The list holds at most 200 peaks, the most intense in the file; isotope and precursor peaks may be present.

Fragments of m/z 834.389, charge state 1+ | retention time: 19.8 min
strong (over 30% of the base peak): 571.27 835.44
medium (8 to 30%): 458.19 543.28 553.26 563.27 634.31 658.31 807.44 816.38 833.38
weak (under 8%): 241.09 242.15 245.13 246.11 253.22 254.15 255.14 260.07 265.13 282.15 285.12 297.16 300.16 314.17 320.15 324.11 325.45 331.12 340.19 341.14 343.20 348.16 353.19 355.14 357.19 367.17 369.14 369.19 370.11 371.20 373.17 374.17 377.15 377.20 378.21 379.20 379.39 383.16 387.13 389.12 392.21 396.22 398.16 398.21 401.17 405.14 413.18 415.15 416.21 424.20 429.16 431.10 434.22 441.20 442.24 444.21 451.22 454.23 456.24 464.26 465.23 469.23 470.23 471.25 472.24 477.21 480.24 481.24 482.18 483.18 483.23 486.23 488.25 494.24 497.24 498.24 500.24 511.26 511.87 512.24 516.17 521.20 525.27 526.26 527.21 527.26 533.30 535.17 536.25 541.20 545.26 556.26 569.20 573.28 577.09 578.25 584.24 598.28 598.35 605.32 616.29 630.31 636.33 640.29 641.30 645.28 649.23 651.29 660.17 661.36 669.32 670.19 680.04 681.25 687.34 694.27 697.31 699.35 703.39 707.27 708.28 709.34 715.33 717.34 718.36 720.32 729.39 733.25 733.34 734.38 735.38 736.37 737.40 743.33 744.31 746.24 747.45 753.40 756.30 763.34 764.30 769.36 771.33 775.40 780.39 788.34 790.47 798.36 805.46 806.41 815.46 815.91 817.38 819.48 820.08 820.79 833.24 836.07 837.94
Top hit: AEAEGLSGT
Confidence in the match: near certain
Alternatives: n/a
Modified residues: none; Explained intensity: 34%; Backbone bonds with an ion: 8 of 8; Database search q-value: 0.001; Source protein: Prenylated Rab acceptor protein 1 (RABAC1, Q9UI14); Position in protein: 11-19; Species: Homo sapiens; Order taken from the database: none
Explained peaks: 246.11: y3-H2O, 282.15: internal EGL-H2O, 300.16: internal EGL, 371.20: internal AEGL, 373.17: a4, 374.17: a4 isotope, 377.20: y4, 383.16: b4-H2O, 401.17: b4, 416.21: y5-H2O, 434.22: y5, 458.19: b5, 543.28: a6, 545.26: y6-H2O, 553.26: b6-H2O, 563.27: y6, 571.27: b6, 616.29: y7-H2O, 630.31: a7, 634.31: y7, 640.29: b7-H2O, 641.30: b7-H2O isotope, 658.31: b7, 687.34: a8, 697.31: b8-H2O, 715.33: b8, 763.34: y8, 816.38: precursor-H2O, 817.38: precursor-H2O isotope

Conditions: The analysed material came from Homo sapiens. The study asks how interferon-alpha changes the HLA class I peptide repertoire presented by pancreatic beta cells, relevant to type 1 diabetes. This dataset holds the validation arm: HLA-I-bound peptides eluted from untreated primary human islet preparations from two non-diabetic donors, each injected twice. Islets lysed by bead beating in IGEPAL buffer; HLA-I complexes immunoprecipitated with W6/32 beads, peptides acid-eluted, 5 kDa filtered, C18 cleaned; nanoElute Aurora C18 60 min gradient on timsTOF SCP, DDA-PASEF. Undigested sample; no protease applied. Mass spectrometer: timsTOF SCP.